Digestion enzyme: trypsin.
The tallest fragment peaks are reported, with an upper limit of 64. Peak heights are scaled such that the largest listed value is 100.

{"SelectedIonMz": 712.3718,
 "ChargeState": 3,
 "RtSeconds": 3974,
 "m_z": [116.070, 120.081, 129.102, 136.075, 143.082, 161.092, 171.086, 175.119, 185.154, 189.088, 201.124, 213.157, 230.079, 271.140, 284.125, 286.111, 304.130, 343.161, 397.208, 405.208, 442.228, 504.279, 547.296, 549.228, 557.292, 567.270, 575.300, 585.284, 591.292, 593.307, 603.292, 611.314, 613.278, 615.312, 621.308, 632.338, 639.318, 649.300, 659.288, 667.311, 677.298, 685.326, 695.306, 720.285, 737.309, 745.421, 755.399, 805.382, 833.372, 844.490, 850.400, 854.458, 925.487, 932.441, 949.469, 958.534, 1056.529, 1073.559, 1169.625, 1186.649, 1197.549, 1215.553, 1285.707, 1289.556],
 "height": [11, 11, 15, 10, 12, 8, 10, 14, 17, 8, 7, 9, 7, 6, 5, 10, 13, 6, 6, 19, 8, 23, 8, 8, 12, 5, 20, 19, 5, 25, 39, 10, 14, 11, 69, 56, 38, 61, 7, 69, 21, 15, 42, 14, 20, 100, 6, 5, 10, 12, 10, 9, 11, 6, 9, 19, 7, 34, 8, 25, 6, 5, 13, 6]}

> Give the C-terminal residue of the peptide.
It is arginine (R).

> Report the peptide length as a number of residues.
19 residues long.

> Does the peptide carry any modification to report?
No, none.

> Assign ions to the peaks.
y1 = 175.12, y3 = 405.21, y4 = 504.28, y5 = 632.34, y6 = 745.42, y7 = 844.49, y8 = 958.53, y9 = 1073.56, y10 = 1186.65, y11 = 1285.71, b2 = 189.09, b7 = 737.31, b8 = 850.40, b9 = 949.47, y5-NH3 = 615.31, y9-NH3 = 1056.53, y10-NH3 = 1169.63, b7-NH3 = 720.29, b8-NH3 = 833.37, b9-NH3 = 932.44, a2 = 161.09, internal GNV = 271.14, internal LDN = 343.16, internal VLDN = 442.23, imm. Y = 136.08

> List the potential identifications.
STDYGNVLVLDNVIQVTER (prob. 0.99)

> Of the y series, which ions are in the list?
y1, y3, y4, y5, y6, y7, y8, y9, y10 and y11.